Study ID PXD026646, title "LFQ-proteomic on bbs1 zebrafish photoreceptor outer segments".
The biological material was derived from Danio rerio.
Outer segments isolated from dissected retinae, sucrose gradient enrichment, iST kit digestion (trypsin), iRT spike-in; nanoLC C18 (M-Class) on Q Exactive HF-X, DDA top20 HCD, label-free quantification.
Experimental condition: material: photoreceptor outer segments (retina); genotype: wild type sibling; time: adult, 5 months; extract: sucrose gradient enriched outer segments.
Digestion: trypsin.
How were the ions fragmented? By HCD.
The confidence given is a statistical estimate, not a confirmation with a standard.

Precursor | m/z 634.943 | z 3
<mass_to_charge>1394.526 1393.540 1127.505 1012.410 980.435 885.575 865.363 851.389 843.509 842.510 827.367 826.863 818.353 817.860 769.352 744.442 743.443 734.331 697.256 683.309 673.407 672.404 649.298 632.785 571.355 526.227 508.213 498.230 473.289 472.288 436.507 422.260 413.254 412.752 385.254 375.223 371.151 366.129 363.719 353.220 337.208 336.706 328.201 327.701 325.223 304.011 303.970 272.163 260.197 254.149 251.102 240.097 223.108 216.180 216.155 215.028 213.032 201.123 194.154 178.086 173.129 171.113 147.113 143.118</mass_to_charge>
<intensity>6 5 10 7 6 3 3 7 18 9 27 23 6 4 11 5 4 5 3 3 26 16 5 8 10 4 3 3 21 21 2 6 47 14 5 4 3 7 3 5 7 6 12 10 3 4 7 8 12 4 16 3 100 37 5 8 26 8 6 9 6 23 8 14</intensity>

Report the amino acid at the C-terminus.
Lysine, symbol K.

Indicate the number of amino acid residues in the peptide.
16 residues in total.

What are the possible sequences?
SYDATTHFETTC(+57.02)NDIK (0.99)

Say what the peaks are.
223.108 a_2, 827.367 y_14^2 iso1, 826.863 y_14^2, 251.102 b_2, 260.197 y_2, 769.352 y_13^2, 1127.505 y_9, 632.785 y_10^2, 147.113 y_1, 851.389 y_7, 366.129 b_3, 818.353 y_14-NH3^2, 980.435 y_8, 649.298 y_5, 375.223 y_3, 817.860 y_14-H2O^2, 683.309 y_11^2

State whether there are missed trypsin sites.
Zero.

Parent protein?
Rab GDP dissociation inhibitor (gdi1, A2AR68), residues 403 to 418.

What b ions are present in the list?
b2 and b3.